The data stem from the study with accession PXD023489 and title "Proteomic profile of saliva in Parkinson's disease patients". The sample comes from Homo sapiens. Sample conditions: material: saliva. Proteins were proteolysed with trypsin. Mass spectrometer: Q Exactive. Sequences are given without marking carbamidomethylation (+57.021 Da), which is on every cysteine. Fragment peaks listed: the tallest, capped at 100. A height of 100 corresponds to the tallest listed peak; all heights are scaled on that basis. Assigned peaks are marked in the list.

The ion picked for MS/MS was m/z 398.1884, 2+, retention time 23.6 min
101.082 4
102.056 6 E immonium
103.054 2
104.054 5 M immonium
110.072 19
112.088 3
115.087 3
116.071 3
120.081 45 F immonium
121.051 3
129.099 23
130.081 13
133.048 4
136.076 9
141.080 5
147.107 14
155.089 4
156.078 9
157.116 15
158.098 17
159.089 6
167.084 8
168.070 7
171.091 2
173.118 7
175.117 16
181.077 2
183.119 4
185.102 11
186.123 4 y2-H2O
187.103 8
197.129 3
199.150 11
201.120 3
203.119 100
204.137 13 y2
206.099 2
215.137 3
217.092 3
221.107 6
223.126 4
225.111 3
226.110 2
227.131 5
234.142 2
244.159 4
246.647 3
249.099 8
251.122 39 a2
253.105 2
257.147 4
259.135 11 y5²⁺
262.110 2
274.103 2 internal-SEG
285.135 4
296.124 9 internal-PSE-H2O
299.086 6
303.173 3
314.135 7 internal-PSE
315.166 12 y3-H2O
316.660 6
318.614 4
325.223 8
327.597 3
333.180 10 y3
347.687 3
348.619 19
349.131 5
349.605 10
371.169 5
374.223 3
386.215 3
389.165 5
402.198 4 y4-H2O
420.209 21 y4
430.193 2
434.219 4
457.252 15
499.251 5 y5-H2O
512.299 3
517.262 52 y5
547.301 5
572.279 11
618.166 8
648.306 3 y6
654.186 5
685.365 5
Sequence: FMPSEGK (99%)
Chemical formula: C35H54N8O11S; Monoisotopic mass: 794.3633 Da; Error: -1.3 ppm; Explained intensity: 32%; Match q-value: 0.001; Order not shown by the fragments: G6-K7